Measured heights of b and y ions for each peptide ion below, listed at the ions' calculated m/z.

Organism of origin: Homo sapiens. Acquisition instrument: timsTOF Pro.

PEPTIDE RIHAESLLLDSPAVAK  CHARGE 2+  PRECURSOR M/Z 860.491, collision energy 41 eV
Peak: 218.150, Intensity: 3750 = y2+;
Peak: 317.218, Intensity: 5156 = y3+;
Peak: 388.255, Intensity: 10000 = y4+;
Peak: 478.288, Intensity: 3125 = b4+;
Peak: 485.308, Intensity: 8906 = y5+;
Peak: 572.340, Intensity: 5156 = y6+;
Peak: 607.331, Intensity: 3594 = b5+;
Peak: 687.367, Intensity: 9844 = y7+;
Peak: 807.447, Intensity: 1562 = b7+;
Peak: 1033.615, Intensity: 1719 = b9+;
Peak: 1148.642, Intensity: 1562 = b10+;
Peak: 1235.674, Intensity: 8594 = b11+

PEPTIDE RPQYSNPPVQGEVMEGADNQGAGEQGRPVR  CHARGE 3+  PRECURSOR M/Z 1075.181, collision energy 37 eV
Peak: 356.714, Intensity: 5698 = y6++;
Peak: 513.776, Intensity: 4187 = y10++;
Peak: 527.341, Intensity: 2908 = y4+;
Peak: 634.826, Intensity: 10000 = y12++;
Peak: 746.358, Intensity: 7095 = b6+;
Peak: 756.369, Intensity: 4534 = y15++;
Peak: 1028.977, Intensity: 4651 = y20++;
Peak: 1093.006, Intensity: 9185 = y21++;
Peak: 1128.011, Intensity: 1279 = b21++;
Peak: 1167.591, Intensity: 6162 = b10+;
Peak: 1239.593, Intensity: 2908 = y24++;
Peak: 1485.692, Intensity: 1279 = y28++;
Peak: 1583.764, Intensity: 2559 = b14+

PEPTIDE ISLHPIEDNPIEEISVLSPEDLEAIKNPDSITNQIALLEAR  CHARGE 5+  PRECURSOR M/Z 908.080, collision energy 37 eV
Peak: 375.199, Intensity: 3877 = y3+;
Peak: 488.283, Intensity: 7144 = y4+;
Peak: 558.788, Intensity: 3062 = b10++;
Peak: 601.367, Intensity: 8569 = y5+;
Peak: 615.330, Intensity: 5508 = b11++;
Peak: 672.404, Intensity: 9897 = y6+;
Peak: 679.851, Intensity: 6528 = b12++;
Peak: 744.372, Intensity: 10000 = b13++;
Peak: 785.488, Intensity: 3469 = y7+;
Peak: 800.914, Intensity: 7041 = b14++;
Peak: 827.942, Intensity: 4592 = y15++;
Peak: 844.430, Intensity: 5508 = b15++;
Peak: 905.473, Intensity: 2041 = b8+;
Peak: 913.547, Intensity: 1021 = y8+;
Peak: 984.050, Intensity: 7349 = y18++;
Peak: 1019.516, Intensity: 1224 = b9+;
Peak: 1027.589, Intensity: 1122 = y9+;
Peak: 1116.568, Intensity: 3572 = b10+;
Peak: 1321.166, Intensity: 3979 = b24++;
Peak: 1375.732, Intensity: 2654 = y25++;
Peak: 1377.708, Intensity: 2041 = b25++

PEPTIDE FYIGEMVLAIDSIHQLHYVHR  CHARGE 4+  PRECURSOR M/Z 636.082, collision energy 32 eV
Peak: 311.139, Intensity: 10000 = b2+;
Peak: 312.178, Intensity: 4138 = y2+;
Peak: 356.188, Intensity: 4827 = y5++;
Peak: 411.246, Intensity: 4053 = y3+;
Peak: 412.730, Intensity: 4053 = y6++;
Peak: 424.223, Intensity: 862 = b3+;
Peak: 476.759, Intensity: 5776 = y7++;
Peak: 545.289, Intensity: 5518 = y8++;
Peak: 574.310, Intensity: 4827 = y4+;
Peak: 610.287, Intensity: 2241 = b5+;
Peak: 645.347, Intensity: 4741 = y10++;
Peak: 702.860, Intensity: 5518 = y11++;
Peak: 711.369, Intensity: 3535 = y5+;
Peak: 741.328, Intensity: 862 = b6+;
Peak: 759.402, Intensity: 4741 = y12++;
Peak: 794.921, Intensity: 8623 = y13++;
Peak: 795.405, Intensity: 948 = b14++;
Peak: 824.453, Intensity: 2241 = y6+;
Peak: 840.396, Intensity: 3018 = b7+;
Peak: 851.463, Intensity: 4138 = y14++;
Peak: 859.435, Intensity: 862 = b15++;
Peak: 900.997, Intensity: 6812 = y15++;
Peak: 952.511, Intensity: 4397 = y7+;
Peak: 953.480, Intensity: 7329 = b8+;
Peak: 966.517, Intensity: 5171 = y16++;
Peak: 1024.517, Intensity: 7500 = b9+;
Peak: 1059.549, Intensity: 5088 = y18++;
Peak: 1089.570, Intensity: 2328 = y8+

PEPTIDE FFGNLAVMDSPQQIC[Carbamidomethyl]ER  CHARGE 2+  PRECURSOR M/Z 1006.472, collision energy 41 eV
Peak: 295.144, Intensity: 4231 = b2+;
Peak: 304.162, Intensity: 3076 = y2+;
Peak: 352.166, Intensity: 8716 = b3+;
Peak: 464.192, Intensity: 8462 = y3+;
Peak: 466.208, Intensity: 8203 = b4+;
Peak: 577.276, Intensity: 8716 = y4+;
Peak: 579.293, Intensity: 10000 = b5+;
Peak: 650.330, Intensity: 4102 = b6+;
Peak: 705.335, Intensity: 5640 = y5+;
Peak: 749.398, Intensity: 5898 = b7+;
Peak: 833.393, Intensity: 4614 = y6+;
Peak: 880.439, Intensity: 8076 = b8+;
Peak: 930.446, Intensity: 6924 = y7+;
Peak: 995.466, Intensity: 5386 = b9+;
Peak: 1017.478, Intensity: 5000 = y8+;
Peak: 1082.498, Intensity: 1410 = b10+;
Peak: 1132.505, Intensity: 2693 = y9+;
Peak: 1179.550, Intensity: 4487 = b11+;
Peak: 1263.546, Intensity: 3206 = y10+;
Peak: 1362.614, Intensity: 4614 = y11+;
Peak: 1433.651, Intensity: 5386 = y12+;
Peak: 1435.667, Intensity: 3076 = b13+;
Peak: 1546.735, Intensity: 1666 = y13+;
Peak: 1548.752, Intensity: 5000 = b14+

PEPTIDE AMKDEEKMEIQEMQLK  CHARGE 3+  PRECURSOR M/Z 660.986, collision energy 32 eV
Peak: 446.207, Intensity: 2942 = b4+;
Peak: 519.296, Intensity: 1530 = y4+;
Peak: 546.739, Intensity: 5767 = b9++;
Peak: 575.249, Intensity: 6587 = b5+;
Peak: 603.281, Intensity: 5293 = b10++;
Peak: 639.333, Intensity: 6235 = y10++;
Peak: 648.339, Intensity: 5767 = y5+;
Peak: 703.855, Intensity: 5293 = y11++;
Peak: 704.292, Intensity: 2471 = b6+;
Peak: 731.831, Intensity: 7061 = b12++;
Peak: 768.376, Intensity: 10000 = y12++;
Peak: 776.397, Intensity: 4824 = y6+;
Peak: 797.352, Intensity: 2942 = b13++;
Peak: 825.889, Intensity: 6704 = y13++;
Peak: 832.387, Intensity: 2942 = b7+;
Peak: 889.481, Intensity: 3882 = y7+;
Peak: 889.937, Intensity: 7646 = y14++;
Peak: 917.923, Intensity: 5059 = b15++;
Peak: 955.457, Intensity: 5767 = y15++;
Peak: 963.427, Intensity: 1177 = b8+;
Peak: 1018.524, Intensity: 7295 = y8+;
Peak: 1092.470, Intensity: 5527 = b9+;
Peak: 1149.564, Intensity: 1177 = y9+

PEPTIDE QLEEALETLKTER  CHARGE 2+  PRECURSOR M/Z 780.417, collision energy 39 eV
Peak: 242.150, Intensity: 4590 = b2+;
Peak: 405.209, Intensity: 7539 = y3+;
Peak: 500.235, Intensity: 6724 = b4+;
Peak: 533.304, Intensity: 10000 = y4+;
Peak: 571.272, Intensity: 7539 = b5+;
Peak: 646.388, Intensity: 5903 = y5+;
Peak: 747.436, Intensity: 6392 = y6+;
Peak: 876.479, Intensity: 5083 = y7+;
Peak: 989.563, Intensity: 4263 = y8+;
Peak: 1027.531, Intensity: 1639 = b9+;
Peak: 1060.600, Intensity: 1968 = y9+;
Peak: 1189.642, Intensity: 7378 = y10+;
Peak: 1318.685, Intensity: 1639 = y11+;
Peak: 1431.769, Intensity: 1968 = y12+